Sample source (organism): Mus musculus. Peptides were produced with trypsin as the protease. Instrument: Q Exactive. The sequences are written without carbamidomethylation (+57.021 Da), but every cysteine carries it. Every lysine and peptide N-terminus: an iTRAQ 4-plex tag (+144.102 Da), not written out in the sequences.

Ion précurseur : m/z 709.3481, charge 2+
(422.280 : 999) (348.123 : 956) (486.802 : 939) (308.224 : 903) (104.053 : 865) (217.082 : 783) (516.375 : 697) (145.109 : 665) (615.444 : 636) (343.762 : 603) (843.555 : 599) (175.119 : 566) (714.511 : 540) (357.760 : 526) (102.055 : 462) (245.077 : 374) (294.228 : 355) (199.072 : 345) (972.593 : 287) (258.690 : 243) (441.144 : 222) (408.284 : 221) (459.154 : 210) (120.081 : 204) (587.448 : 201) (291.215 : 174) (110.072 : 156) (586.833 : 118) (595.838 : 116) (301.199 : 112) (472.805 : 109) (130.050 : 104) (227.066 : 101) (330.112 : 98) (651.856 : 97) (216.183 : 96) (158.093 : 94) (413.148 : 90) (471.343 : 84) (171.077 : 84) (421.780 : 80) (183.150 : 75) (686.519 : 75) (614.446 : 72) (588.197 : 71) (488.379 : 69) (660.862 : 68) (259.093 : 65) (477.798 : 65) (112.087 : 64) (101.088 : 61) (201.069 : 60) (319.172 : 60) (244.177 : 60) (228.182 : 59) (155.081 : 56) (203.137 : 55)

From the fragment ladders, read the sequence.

The 2+ precursor at m/z 709.3481 corresponds to a neutral mass of 1416.682 Da.

b series read N-terminus first; origin at a proton (1.007):
b1 244.177: +243.170 = V with the terminal +144.10
b2 516.375: +272.198 = K(+144.10)
b3 615.444: +99.069 = V
b4 714.511: +99.067 = V
b5 843.555: +129.044 = E
b6 972.593: +129.038 = E
Beyond the last b ion, up to the whole peptide (MH+, less water): 427.09 = a stretch of undetermined residues

Reading, N- to C-terminus: VKVVEE<427.09> (unresolved stretches are given as masses).

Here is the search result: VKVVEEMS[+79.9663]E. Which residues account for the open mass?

427.09: MS[+79.9663]E, 427.081 by calculation
Its calculated mass is 1416.682 Da, and the precursor gives 1416.682.

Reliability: 99%
Fragment assignments:
422.280,b5++
348.123,y3-H3PO4
486.802,b6++
104.053,imm. M
217.082,y2-H3PO4
516.375,b2
145.109,cleaved tag
615.444,b3
843.555,b5
714.511,b4
357.760,b4++
102.055,imm. E
972.593,b6
587.448,a3
586.833,b8-H3PO4++
130.050,y1-H2O
216.183,a1
471.343,internal KVV
686.519,a4
488.379,a2
259.093,internal EE
477.798,b6-H2O++
244.177,b1